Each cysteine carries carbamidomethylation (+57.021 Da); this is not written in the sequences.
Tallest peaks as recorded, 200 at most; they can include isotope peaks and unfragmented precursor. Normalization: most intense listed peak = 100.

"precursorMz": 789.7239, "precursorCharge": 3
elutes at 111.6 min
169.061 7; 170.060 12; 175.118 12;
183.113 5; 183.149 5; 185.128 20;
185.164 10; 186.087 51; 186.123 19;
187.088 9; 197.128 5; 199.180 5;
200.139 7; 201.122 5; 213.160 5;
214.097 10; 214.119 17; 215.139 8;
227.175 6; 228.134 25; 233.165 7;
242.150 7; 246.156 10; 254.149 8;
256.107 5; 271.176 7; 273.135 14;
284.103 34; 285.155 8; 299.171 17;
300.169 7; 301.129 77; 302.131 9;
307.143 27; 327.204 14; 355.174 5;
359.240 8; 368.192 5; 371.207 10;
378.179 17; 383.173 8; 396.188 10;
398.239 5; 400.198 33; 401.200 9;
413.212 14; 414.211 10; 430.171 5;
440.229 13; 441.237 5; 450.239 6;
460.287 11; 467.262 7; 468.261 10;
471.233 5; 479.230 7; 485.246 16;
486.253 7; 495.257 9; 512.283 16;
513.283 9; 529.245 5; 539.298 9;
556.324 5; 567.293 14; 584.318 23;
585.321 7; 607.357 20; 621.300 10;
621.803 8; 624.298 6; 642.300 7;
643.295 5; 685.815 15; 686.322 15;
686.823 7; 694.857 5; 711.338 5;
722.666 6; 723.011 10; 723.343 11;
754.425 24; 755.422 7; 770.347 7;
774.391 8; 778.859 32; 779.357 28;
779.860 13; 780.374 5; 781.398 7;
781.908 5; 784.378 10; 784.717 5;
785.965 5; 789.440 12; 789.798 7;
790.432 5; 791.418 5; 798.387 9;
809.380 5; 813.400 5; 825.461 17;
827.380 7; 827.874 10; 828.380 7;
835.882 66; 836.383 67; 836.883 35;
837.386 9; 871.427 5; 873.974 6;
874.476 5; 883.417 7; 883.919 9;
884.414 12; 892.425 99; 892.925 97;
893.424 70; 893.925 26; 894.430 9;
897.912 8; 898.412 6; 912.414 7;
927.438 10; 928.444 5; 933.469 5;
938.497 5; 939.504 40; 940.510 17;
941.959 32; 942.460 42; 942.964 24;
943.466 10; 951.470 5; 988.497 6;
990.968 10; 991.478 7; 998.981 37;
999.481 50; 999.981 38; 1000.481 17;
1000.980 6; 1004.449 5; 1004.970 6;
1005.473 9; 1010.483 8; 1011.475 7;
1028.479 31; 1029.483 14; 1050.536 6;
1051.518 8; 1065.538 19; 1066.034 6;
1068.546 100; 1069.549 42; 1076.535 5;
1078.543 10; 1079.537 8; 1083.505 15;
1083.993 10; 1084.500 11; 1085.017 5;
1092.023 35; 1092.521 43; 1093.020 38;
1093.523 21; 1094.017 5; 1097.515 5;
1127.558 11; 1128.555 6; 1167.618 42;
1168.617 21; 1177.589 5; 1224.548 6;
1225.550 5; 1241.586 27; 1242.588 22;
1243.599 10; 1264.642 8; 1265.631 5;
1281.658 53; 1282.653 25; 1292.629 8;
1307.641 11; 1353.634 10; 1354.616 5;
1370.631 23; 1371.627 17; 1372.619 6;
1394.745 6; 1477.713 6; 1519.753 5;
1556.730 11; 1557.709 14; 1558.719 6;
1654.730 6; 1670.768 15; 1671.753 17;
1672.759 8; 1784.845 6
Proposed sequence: AIWNVINWENVTERYTACK (prob. 0.99)
Modified residues: only the fixed ones
Backbone bonds with an ion: 16 of 18
Organism: Mus musculus
Order not fixed by the main ion series: A1-I2, C18-K19
Peaks accounted for: 185.13 b(2), 307.14 y(2), 327.20 int NVI, 371.21 b(3), 378.18 y(3), 400.20 int WNV, 401.20 int WNV isotope, 414.21 int IWN, 430.17 int NWE, 479.23 y(4), 485.25 b(4), 486.25 b(4) isotope, 513.28 int IWNV, 556.32 a(5), 567.29 b(5)-NH3, 584.32 b(5), 585.32 b(5) isotope, 621.30 y(10)++, 621.80 y(10)++ isotope, 642.30 y(5), 685.82 y(11)++, 686.32 y(11)++ isotope, 686.82 y(11)++ 2nd isotope, 770.35 y(12)-NH3++, 778.86 y(12)++, 779.36 y(12)++ isotope, 779.86 y(12)++ 2nd isotope, 780.37 y(6)-H2O, 798.39 y(6), 827.38 y(13)-NH3++, 835.88 y(13)++, 836.38 y(13)++ isotope, 836.88 y(13)++ 2nd isotope, 837.39 y(13)++ 3rd isotope, 883.42 y(14)-H2O++, 883.92 y(14)-NH3++, 884.41 y(14)-NH3++ isotope, 892.43 y(14)++, 892.93 y(14)++ isotope, 893.42 y(14)++ 2nd isotope, 893.93 y(14)++ 3rd isotope, 927.44 y(7), 928.44 y(7) isotope, 941.96 y(15)++, 942.46 y(15)++ isotope, 942.96 y(15)++ 2nd isotope, 943.47 y(15)++ 3rd isotope, 998.98 y(16)++, 999.48 y(16)++ isotope, 999.98 y(16)++ 2nd isotope, 1000.48 y(16)++ 3rd isotope, 1010.48 y(8)-H2O, 1028.48 y(8), 1029.48 y(8) isotope, 1083.51 y(17)-NH3++, 1092.02 y(17)++, 1092.52 y(17)++ isotope, 1093.02 y(17)++ 2nd isotope, 1093.52 y(17)++ 3rd isotope, 1127.56 y(9), 1128.56 y(9) isotope, 1224.55 y(10)-NH3, 1225.55 y(10)-NH3 isotope, 1241.59 y(10), 1242.59 y(10) isotope, 1243.60 y(10) 2nd isotope, 1370.63 y(11), 1371.63 y(11) isotope, 1372.62 y(11) 2nd isotope, 1556.73 y(12), 1670.77 y(13)

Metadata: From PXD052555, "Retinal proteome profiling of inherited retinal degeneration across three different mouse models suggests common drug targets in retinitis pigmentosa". Derived from Mus musculus. Proteins were subjected to digestion with trypsin. Setup: Q Exactive, HCD.